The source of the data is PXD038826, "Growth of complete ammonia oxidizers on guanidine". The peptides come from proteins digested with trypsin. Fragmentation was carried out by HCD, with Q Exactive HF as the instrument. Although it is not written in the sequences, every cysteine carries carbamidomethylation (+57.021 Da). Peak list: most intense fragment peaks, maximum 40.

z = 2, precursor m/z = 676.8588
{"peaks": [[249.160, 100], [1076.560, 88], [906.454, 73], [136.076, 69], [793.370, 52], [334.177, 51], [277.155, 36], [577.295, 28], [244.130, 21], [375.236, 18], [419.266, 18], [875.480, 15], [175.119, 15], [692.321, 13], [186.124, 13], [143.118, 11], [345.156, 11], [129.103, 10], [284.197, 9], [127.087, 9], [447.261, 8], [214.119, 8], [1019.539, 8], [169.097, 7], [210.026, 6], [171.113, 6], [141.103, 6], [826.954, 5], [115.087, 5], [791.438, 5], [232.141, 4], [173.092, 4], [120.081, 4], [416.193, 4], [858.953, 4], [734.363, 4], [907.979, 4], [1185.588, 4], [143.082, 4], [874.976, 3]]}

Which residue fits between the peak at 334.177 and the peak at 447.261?
Difference 113.084, in line with leucine or isoleucine (L/I) (residue mass 113.084).

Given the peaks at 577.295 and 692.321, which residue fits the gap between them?
Gap of 115.026 observed, consistent with residue mass 115.027 for aspartate (D).

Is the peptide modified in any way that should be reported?
No, none to report.

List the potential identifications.
YIGIITDSDLSR
Assignment confidence: confident

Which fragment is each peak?
175.119 (y1), 375.236 (y3), 577.295 (y5), 692.321 (y6), 793.370 (y7), 906.454 (y8), 1019.539 (y9), 1076.560 (y10), 277.155 (b2), 334.177 (b3), 447.261 (b4), 249.160 (a2), 419.266 (a4), 143.118 (int. IG-CO), 171.113 (int. IG), 284.197 (int. IGI), 136.076 (imm Y)